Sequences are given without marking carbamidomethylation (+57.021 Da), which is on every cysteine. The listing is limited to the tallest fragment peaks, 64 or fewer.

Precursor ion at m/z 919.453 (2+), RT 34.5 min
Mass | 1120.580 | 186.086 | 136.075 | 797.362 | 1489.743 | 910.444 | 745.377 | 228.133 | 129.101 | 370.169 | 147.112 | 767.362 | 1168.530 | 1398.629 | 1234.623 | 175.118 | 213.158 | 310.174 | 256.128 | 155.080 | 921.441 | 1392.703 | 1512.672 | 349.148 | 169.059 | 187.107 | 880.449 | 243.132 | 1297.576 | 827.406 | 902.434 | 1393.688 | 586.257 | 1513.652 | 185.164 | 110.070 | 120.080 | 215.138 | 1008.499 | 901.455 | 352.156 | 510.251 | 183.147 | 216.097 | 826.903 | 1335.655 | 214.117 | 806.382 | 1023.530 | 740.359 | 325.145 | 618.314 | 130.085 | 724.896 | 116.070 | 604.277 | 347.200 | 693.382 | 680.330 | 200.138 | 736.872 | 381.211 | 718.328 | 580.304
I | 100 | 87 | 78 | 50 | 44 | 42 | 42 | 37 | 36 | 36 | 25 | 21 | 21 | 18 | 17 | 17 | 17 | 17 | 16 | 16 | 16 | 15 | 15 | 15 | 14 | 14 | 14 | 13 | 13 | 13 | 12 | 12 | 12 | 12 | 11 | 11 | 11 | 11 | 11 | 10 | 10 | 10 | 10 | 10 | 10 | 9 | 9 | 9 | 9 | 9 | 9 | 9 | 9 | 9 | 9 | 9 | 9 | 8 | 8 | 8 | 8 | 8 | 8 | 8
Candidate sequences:
  ANYPGTNPILGTEEAYK | secure
PTMs: none | Formula: C82H124N20O28 | Cleavages seen: 13 of 16 | Specificity: one end was not made by the enzyme
Labelled peaks:
129.10: y1-H2O
130.09: y1-NH3
136.08: immonium Y
147.11: y1
155.08: internal-PG
169.06: b2-NH3
186.09: b2
216.10: internal-TN
256.13: internal-PGT
310.17: y2
349.15: b3
370.17: internal-PGTN
381.21: y3
510.25: y4
580.30: internal-PGTNPI
586.26: b6-H2O
745.38: y14^2
797.36: y7
826.90: y15^2
827.41: y15^2+i
910.44: y8
1023.53: y9
1120.58: y10
1234.62: y11
1335.66: y12
1392.70: y13
1489.74: y14

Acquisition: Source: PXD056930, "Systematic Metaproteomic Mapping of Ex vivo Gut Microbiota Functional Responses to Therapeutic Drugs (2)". Sample details: organism: human gut metagenome; material: feces (ex vivo cultured gut microbiota). Cleavage enzyme: trypsin. Acquired on Orbitrap Exploris 480 with HCD.